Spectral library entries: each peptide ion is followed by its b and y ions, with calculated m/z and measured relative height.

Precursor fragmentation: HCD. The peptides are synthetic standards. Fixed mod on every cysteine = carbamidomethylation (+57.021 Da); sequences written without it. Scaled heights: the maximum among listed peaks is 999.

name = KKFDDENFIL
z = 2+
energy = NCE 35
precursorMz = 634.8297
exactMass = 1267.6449
mass/charge,intensity,ion
1024.473,999,b8
877.405,709,b7
245.186,310,y2
132.102,250,y1
512.740,220,b8(2+)
634.320,210,b5
439.206,200,b7(2+)
763.362,200,b6
257.197,140,b2
519.293,120,b4
404.266,90,b3
1137.557,90,b9
865.394,50,y7
569.282,30,b9(2+)

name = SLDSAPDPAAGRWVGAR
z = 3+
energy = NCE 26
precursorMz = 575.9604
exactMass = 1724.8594
mass/charge,intensity,ion
626.831,999,y12(2+)
763.379,929,y15(2+)
520.791,639,y10(2+)
705.865,370,y14(2+)
201.123,190,b2
662.349,160,y13(2+)
316.150,100,b3
474.219,40,b5
403.182,30,b4
175.119,10,y1
578.305,10,y11(2+)

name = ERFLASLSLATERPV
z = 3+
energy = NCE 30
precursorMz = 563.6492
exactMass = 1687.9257
mass/charge,intensity,ion
672.367,999,y6
601.330,819,y5
904.489,450,b8
704.373,370,b6
500.283,340,y4
817.457,270,b7
872.484,230,y8
785.452,220,y7
215.139,180,y2
371.240,120,y3
617.341,110,b5
118.086,100,y1
737.904,100,b13(2+)
452.748,90,b8(2+)
1017.573,80,b9
546.303,60,b4
336.687,40,y6(2+)

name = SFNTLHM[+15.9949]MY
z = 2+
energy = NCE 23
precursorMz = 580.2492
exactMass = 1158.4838
mass/charge,intensity,ion
925.391,999,y7
182.081,549,y1
235.108,440,b2
978.417,350,b8
811.348,310,y6
597.216,240,y4
710.300,190,y5
424.192,130,b7(2+)
463.199,130,y7(2+)
847.377,120,b7
450.198,80,b4
536.733,80,y8(2+)
349.151,70,b3
460.157,70,y3
489.712,60,b8(2+)
313.122,40,y2
700.341,40,b6
563.282,30,b5

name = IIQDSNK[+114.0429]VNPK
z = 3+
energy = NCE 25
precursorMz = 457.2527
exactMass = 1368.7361
mass/charge,intensity,ion
628.833,999,y10(2+)
572.291,929,y9(2+)
244.166,549,y2
457.277,490,y4
358.208,400,y3
227.175,350,b2
1015.517,250,y8
508.262,150,y8(2+)
450.749,140,y7(2+)
900.490,140,y7
699.415,120,y5
407.233,60,y6(2+)
355.234,50,b3
813.458,50,y6
147.113,40,y1
350.211,40,y5(2+)
470.261,30,b4
557.293,20,b5
612.323,10,b10(2+)
913.474,10,b7
1143.575,10,y9

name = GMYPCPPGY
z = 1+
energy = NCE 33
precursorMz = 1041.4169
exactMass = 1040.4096
mass/charge,intensity,ion
433.208,999,y4
336.155,220,y3
593.239,20,y5
690.292,20,y6
239.103,10,y2
352.133,10,b3
449.185,10,b4
853.355,10,y7

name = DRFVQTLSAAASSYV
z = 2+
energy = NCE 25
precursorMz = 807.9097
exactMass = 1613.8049
mass/charge,intensity,ion
545.288,999,b10(2+)
580.807,849,b11(2+)
281.150,559,y2
1089.569,420,b10
1160.606,420,b11
1018.532,400,b9
1334.670,400,b13
860.462,380,b7
1247.638,280,b12
646.331,180,b5
455.214,170,y4
509.769,170,b9(2+)
947.495,160,b8
624.323,140,b12(2+)
526.251,130,y5
368.182,120,y3
518.272,120,b4
597.288,100,y6
747.378,80,b6
419.204,70,b3
755.357,70,y8
668.325,60,y7
749.370,60,b14(2+)
118.086,30,y1
667.839,30,b13(2+)
868.441,30,y9

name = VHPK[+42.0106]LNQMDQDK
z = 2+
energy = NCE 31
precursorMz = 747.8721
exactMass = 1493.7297
mass/charge,intensity,ion
1258.610,999,y10
237.135,669,b2
629.808,649,y10(2+)
991.451,160,y8
698.338,90,y11(2+)
878.367,90,y7
1161.557,90,y9
147.113,70,y1
636.266,70,y5
505.225,40,y4
262.140,30,y2
390.198,30,y3
764.324,30,y6

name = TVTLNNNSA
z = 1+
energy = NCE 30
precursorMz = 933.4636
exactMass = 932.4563
mass/charge,intensity,ion
302.171,999,b3
201.123,559,b2
529.298,310,b5
632.300,310,y6
733.348,290,y7
519.216,280,y5

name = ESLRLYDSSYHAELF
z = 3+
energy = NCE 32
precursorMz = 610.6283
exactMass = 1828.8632
mass/charge,intensity,ion
166.086,999,y1
776.357,599,b13(2+)
711.836,310,b12(2+)
676.318,300,b11(2+)
1214.569,150,b10
832.899,90,b14(2+)
877.441,90,b7
279.170,80,y2
1051.505,60,b9
807.402,40,y13(2+)
486.267,30,b4
599.351,30,b5
964.473,30,b8
1068.463,30,y9

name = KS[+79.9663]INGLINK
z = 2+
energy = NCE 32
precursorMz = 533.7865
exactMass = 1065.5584
mass/charge,intensity,ion
261.156,999,y2
147.113,431,y1
374.240,353,y3
771.472,353,y7
658.388,294,y6
544.345,235,y5
693.333,118,b6
938.471,118,y8
296.101,98,b2
806.417,98,b7
580.249,78,b5
920.460,39,b8
523.228,20,b4

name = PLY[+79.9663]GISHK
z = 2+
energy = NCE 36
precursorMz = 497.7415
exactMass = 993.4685
mass/charge,intensity,ion
784.339,999,y6
511.195,839,b4
897.423,839,y7
284.172,589,y2
211.144,579,b2
371.204,549,y3
147.113,519,y1
454.174,410,b3
541.309,410,y5
624.279,330,b5
711.311,240,b6
449.215,160,y7(2+)
848.370,50,b7
424.689,40,b7(2+)
484.288,40,y4
392.673,30,y6(2+)

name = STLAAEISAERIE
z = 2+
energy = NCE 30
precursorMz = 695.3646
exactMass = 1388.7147
mass/charge,intensity,ion
704.357,999,y6
817.441,639,y7
1017.521,639,y9
946.484,589,y8
1088.558,430,y10
617.325,330,y5
302.171,300,b3
373.208,300,b4
546.288,170,y4
573.288,170,b6
189.087,160,b2
417.246,160,y3
444.245,130,b5
686.372,120,b7
148.060,70,y1
261.145,70,y2
1201.642,70,y11
1129.585,60,b11
565.296,50,b11(2+)
409.224,20,y7(2+)
509.264,20,y9(2+)
601.325,20,y11(2+)
773.404,10,b8